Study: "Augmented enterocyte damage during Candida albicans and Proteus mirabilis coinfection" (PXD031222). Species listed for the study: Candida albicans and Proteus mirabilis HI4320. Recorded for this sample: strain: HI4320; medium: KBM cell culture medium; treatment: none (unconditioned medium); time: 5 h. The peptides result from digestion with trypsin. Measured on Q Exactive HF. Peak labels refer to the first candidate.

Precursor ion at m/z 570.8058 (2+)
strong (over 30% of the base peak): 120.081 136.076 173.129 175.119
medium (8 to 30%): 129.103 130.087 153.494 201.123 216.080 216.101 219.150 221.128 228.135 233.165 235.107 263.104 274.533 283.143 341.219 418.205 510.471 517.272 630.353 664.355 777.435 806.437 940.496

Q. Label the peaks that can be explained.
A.
175.119  y1
418.205  y4
517.272  y5
630.353  y6
777.435  y7
940.496  y8
201.123  b2
173.129  a2
228.135  internal VGA
341.219  internal IVGA
120.081  immonium F
136.076  immonium Y

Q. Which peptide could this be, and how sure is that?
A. SLYFIVGADR (99%)

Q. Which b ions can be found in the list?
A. b2.

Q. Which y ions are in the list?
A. y1, y4, y5, y6, y7 and y8.